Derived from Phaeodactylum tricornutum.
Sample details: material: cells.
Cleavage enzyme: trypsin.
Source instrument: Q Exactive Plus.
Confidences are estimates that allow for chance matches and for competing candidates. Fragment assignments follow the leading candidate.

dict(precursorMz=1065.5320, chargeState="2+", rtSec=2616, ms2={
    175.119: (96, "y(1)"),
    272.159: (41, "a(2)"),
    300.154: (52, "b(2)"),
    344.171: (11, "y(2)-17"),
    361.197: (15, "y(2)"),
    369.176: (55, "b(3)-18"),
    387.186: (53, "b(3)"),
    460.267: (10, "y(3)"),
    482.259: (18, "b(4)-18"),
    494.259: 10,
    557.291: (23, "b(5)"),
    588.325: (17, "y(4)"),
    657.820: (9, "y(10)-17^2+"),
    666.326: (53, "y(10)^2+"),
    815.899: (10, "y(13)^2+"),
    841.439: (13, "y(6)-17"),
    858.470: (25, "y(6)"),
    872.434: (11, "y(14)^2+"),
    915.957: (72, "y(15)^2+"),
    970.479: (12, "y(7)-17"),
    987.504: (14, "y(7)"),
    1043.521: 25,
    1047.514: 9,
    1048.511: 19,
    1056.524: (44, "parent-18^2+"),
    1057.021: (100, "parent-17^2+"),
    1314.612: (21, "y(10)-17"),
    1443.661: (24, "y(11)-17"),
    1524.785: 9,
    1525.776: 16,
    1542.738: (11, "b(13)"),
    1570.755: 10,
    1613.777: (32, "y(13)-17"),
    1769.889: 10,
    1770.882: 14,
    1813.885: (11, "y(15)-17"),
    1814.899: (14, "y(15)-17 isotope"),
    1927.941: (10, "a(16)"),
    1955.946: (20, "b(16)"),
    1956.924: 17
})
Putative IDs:
  (cam)-LESIGLENTEENRQVWR, toss-up
  LE(cam)SIGLENTEENRQVWR, long shot
Localization is not certain.
Neutral mass: 2129.049 Da